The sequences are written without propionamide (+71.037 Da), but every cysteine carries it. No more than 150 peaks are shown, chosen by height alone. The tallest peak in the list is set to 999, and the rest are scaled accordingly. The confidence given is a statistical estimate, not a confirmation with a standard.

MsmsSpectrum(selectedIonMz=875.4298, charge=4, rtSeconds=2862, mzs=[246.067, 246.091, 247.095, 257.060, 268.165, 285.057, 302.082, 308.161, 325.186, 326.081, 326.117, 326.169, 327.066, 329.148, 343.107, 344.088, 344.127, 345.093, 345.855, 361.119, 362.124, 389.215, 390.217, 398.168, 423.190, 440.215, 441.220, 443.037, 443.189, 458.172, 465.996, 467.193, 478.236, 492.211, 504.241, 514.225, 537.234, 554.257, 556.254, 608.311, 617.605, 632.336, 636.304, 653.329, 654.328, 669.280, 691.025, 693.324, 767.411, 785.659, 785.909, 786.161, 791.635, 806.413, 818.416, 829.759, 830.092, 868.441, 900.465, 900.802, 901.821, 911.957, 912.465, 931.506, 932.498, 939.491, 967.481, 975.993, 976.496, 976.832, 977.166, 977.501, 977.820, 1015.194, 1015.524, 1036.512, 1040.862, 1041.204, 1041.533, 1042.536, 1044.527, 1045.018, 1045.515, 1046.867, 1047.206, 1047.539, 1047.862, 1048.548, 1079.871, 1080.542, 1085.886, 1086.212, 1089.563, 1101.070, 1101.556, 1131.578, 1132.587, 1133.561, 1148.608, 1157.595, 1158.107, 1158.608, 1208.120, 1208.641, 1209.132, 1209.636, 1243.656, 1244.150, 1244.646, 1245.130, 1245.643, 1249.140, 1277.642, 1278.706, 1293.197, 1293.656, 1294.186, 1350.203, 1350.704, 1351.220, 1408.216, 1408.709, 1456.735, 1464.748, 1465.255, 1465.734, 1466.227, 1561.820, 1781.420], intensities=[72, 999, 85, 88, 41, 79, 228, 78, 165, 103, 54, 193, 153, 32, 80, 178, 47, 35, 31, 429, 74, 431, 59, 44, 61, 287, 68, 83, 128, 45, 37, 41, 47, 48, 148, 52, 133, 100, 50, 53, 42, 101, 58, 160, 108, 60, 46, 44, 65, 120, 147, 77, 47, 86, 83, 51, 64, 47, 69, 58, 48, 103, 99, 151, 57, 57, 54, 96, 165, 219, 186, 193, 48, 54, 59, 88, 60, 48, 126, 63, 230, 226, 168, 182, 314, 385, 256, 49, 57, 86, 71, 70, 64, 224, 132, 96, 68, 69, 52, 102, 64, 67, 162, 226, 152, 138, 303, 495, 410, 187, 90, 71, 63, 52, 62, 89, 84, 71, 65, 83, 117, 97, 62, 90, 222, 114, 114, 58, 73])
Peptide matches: {"NMDPLNDNVATLLHQSSDRFVAELWKDVDR": "fairly high, 90%"}
Modified residues: none
Molecular formula: C151H236N44O50S
Calculated monoisotopic mass: 3497.6998 Da
Share of listed intensity explained: 56%
Protein match: Myosin-10 (MYH10, P35580)
Measured neutral mass: 3497.690 Da
Assigned peaks:
mz,ion
389.215,y3
504.241,y4
632.336,y5
818.416,y6
931.506,y7
1131.578,y9
767.411,y12²⁺
868.441,y14²⁺
911.957,y15²⁺
608.311,y15³⁺
975.993,y16²⁺
1044.527,y17²⁺
1101.070,y18²⁺
1157.595,y19²⁺
1208.120,y20²⁺
1243.656,y21²⁺
1293.197,y22²⁺
1350.203,y23²⁺
900.465,y23³⁺
1464.748,y25²⁺
1046.867,y27³⁺
246.091,b2
361.119,b3
458.172,b4
308.161,y5-NH3²⁺
967.481,y16-NH3²⁺
1148.608,y19-H2O²⁺
343.107,b3-H2O
344.088,b3-NH3
325.186,internal PLN
326.169,internal DPL
329.148,internal DNV
344.127,internal MDP
440.215,internal DPLN
443.189,internal NDNV
554.257,internal PLNDN
653.329,internal PLNDNV
247.095,b2 iso1
345.093,b3-NH3 iso1
362.124,b3 iso1
390.217,y3 iso1
441.220,internal DPLN iso1
654.328,internal PLNDNV iso1
900.802,y23³⁺ iso1
912.465,y15²⁺ iso1
976.496,y16²⁺ iso1
1047.206,y27³⁺ iso1
1047.539,y27³⁺ iso2
1132.587,y9 iso1
1244.150,y21²⁺ iso1
1244.646,y21²⁺ iso2
1350.704,y23²⁺ iso1
1465.255,y25²⁺ iso1

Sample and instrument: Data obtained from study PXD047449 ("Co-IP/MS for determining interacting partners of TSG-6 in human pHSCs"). Sampled organism(s): Homo sapiens. The sample: material: primary hepatic stellate cells; treatment: recombinant His-tagged TSG-6; time: 2 h; extract: anti-His tag co-immunoprecipitation. The peptides come from proteins digested with trypsin. Fragment spectra were generated by HCD and measured on Orbitrap Fusion.